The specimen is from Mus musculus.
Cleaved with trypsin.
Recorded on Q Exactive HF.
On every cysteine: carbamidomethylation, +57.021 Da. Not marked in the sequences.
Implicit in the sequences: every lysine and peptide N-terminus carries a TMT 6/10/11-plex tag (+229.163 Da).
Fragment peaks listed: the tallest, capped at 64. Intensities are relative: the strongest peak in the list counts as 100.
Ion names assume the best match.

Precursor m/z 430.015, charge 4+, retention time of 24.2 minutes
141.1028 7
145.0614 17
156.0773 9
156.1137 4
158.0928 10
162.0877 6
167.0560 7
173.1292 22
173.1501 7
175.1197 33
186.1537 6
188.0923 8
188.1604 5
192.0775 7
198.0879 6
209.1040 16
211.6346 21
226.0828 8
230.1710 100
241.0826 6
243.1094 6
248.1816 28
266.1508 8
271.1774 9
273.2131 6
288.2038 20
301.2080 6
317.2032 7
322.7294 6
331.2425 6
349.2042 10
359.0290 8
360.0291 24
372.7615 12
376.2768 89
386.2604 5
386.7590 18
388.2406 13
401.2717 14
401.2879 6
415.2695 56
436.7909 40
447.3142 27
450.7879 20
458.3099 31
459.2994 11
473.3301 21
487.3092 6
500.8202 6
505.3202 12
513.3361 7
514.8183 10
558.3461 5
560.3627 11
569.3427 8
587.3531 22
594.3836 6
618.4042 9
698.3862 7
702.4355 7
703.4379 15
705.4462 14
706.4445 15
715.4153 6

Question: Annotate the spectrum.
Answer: 230.17 = tag ion; 243.11 = GQG internal; 322.73 = b2^2; 376.28 = y1; 386.76 = b3^2; 415.27 = b4^2; 447.31 = y2; 450.79 = b5^2; 514.82 = b6^2; 558.35 = y3-NH3

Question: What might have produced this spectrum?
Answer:
1. KGQGAQNQAK | firm, 99%

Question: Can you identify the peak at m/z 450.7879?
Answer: m/z 450.7879, ion b5^2, the first 5 residues (KGQGA), charge 2+.

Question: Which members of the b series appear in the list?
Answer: b2, b3, b4, b5 and b6.

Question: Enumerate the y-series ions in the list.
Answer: y1 and y2.

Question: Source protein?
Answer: Ribosome-binding protein 1 (Rrbp1, Q99PL5), residues 200 to 209.